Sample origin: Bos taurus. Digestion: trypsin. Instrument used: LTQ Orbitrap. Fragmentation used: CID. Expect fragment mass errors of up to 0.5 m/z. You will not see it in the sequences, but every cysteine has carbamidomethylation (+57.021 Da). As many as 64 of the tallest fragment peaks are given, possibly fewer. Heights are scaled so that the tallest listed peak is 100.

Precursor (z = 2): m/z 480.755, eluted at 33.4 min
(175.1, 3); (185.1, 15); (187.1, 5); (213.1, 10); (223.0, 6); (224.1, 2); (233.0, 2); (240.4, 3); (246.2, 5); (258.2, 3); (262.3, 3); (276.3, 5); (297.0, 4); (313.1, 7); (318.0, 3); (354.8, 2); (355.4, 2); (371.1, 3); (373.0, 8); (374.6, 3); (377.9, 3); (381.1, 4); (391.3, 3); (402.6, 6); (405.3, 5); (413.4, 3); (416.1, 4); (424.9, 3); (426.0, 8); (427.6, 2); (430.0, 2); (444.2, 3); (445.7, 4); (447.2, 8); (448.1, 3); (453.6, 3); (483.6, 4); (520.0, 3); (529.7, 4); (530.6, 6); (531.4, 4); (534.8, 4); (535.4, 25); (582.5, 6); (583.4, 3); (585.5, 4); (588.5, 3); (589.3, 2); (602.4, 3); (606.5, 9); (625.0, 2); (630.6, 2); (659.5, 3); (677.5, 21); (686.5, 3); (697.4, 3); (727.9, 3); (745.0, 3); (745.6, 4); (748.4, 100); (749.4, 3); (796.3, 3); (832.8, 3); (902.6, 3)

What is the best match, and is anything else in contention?
VIAAAGSDEK
P(correct): 0.99

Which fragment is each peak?
a2	185.1
b2	213.1
y2	276.3
b4	355.4
y3	391.3
y5	535.4
y6	606.5
y7-H2O	659.5
y7	677.5
y8	748.4
y8 isotope	749.4

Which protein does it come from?
Quinone oxidoreductase-like protein 2 (A6QQF5), residues 191 to 200; number of other genes with the same peptide: 1.

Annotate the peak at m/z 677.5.
mz=677.5; ion=y7; description=the last 7 residues (AAGSDEK), charge 1+

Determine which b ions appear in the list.
b2 and b4.

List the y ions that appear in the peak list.
y2, y3, y5, y6, y7 and y8.